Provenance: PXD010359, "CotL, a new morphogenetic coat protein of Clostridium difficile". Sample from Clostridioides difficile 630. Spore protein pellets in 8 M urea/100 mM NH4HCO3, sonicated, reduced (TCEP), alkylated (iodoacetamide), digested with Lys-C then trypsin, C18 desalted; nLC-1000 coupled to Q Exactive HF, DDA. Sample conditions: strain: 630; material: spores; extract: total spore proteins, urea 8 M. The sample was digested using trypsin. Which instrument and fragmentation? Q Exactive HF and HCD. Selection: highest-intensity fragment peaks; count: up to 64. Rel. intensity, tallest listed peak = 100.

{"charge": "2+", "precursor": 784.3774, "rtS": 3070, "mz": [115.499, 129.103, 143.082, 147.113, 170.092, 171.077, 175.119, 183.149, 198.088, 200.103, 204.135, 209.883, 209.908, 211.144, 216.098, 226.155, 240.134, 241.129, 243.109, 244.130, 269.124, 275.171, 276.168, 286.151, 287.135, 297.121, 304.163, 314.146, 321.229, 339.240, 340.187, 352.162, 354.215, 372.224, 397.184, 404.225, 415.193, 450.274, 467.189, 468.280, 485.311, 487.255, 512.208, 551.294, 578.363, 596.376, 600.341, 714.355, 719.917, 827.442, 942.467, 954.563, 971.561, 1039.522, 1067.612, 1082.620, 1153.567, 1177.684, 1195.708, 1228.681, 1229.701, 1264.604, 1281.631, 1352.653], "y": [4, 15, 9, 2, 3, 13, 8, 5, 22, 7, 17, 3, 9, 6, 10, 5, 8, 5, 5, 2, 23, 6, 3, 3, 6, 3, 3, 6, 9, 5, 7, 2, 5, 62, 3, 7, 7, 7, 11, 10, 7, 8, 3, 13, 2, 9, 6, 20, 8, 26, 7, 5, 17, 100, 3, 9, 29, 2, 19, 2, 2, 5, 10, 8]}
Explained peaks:
1039.52  y8
1153.57  y9
827.44  y6
269.12  b3-H2O
198.09  b2-H2O
714.36  y5
551.29  y4
216.10  b2
1281.63  y10
1352.65  y11
175.12  y1
942.47  y7
404.23  y3
415.19  b4
200.10  int AQ
314.15  int AQN
287.14  b3
243.11  int QN
1264.60  y10-NH3
397.18  b4-H2O
276.17  y2
512.21  b5-NH3
Best candidate: (+57.02)-GTAQNPDIYFQTR (prob. 0.65); else other (prob. 0.35)
Precursor neutral mass: 1566.740 Da